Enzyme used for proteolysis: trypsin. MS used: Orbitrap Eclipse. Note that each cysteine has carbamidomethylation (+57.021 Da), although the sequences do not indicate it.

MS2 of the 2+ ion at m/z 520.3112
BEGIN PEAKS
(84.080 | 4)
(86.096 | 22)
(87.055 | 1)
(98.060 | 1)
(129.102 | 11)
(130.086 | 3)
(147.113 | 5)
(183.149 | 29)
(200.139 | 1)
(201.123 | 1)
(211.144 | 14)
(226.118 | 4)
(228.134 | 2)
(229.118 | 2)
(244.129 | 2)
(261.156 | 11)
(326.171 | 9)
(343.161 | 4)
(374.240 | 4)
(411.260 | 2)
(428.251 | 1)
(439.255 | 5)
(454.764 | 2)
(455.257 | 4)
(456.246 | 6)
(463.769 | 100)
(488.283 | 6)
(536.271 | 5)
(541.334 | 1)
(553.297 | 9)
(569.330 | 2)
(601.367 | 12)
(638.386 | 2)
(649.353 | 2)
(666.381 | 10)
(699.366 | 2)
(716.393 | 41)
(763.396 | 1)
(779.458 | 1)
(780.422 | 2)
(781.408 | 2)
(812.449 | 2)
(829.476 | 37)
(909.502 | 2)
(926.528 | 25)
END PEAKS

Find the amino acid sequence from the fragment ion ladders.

Precursor (2+) at m/z 520.3112: neutral mass 1038.608 Da.

y ions, from the C-terminus, starting at water plus a proton (19.018):
y1 147.113: +128.095 = K
y2 261.156: +114.043 = N
y3 374.240: +113.084 = L/I
y4 488.283: +114.043 = N
y5 601.367: +113.084 = L/I
y6 716.393: +115.026 = D
y7 829.476: +113.083 = L/I
y8 926.528: +97.052 = P
Gap from the last y ion to MH+: 113.09 = L/I

b series read N-terminus first; origin at a proton (1.007):
b2 211.144: +210.137 = tentatively L/I + P, order unknown
b4 439.255: +228.111 = tentatively D + L/I, or E + V, or M + P, order unknown
b6 666.381: +227.126 = tentatively A + R, or L/I + N, or Q + V, order unknown
b7 779.458: +113.077 = L/I
Taking water and the last b ion from MH+ leaves 242.15 = tentatively E + L/I, or K + N, order unknown

Record: peptide IPLDLNINK, matched; mass 1038.607 Da, calculated. Note that the steps do not separate L from I.

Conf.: near certain, 99%
Interpreted peaks:
84.08,imm(K-NH3)
86.10,imm(L/I)
87.06,imm(N)
129.10,y1-H2O
130.09,y1-NH3
147.11,y1
183.15,a2
200.14,internal LN-CO
201.12,internal LD-CO
211.14,b2
228.13,internal LN
229.12,internal LD
244.13,y2-NH3
261.16,y2
326.17,internal PLD
343.16,internal DLN
374.24,y3
411.26,a4
439.26,b4
454.76,y8-H2O++
455.26,y8-NH3++
456.25,internal LDLN
463.77,y8++
488.28,y4
553.30,internal PLDLN
601.37,y5
638.39,a6
649.35,b6-NH3
666.38,b6
699.37,y6-NH3
716.39,y6
779.46,b7
812.45,y7-NH3
829.48,y7
909.50,y8-NH3
926.53,y8